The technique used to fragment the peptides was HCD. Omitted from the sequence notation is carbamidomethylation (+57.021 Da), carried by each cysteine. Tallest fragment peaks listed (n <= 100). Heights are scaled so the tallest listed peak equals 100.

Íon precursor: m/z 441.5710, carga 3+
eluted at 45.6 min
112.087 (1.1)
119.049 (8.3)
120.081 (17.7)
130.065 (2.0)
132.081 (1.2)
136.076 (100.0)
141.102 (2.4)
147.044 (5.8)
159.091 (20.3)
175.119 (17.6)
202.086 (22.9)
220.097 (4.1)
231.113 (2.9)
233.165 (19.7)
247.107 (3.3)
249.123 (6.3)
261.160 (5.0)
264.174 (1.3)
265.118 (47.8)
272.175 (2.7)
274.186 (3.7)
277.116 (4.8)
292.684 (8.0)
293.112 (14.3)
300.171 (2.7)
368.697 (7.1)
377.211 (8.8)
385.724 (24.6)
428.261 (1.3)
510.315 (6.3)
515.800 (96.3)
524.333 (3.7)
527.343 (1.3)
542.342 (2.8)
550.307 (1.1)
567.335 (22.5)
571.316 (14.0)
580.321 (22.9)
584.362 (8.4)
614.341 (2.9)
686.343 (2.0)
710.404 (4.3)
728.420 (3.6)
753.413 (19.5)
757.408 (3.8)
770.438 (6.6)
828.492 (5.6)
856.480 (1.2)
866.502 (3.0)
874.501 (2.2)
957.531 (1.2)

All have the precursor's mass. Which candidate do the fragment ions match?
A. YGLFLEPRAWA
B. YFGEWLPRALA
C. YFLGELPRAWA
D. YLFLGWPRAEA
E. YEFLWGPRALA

Option E, YEFLWGPRALA. Per candidate, the matched b and y ions number 1 for A, 2 for B, 1 for C, 1 for D and 8 for E.

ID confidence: 85%
Identified fragments:
527.343	y5
264.174	y5++
584.362	y6
292.684	y6++
770.438	y7
385.724	y7++
515.800	y9++
580.321	y10++
293.112	b2
510.315	y5-NH3
567.335	y6-NH3
753.413	y7-NH3
377.211	y7-NH3++
866.502	y8-NH3
571.316	y10-H2O++
265.118	a2
112.087	imm(R-NH3)
120.081	imm(F)
136.076	imm(Y)
159.091	imm(W)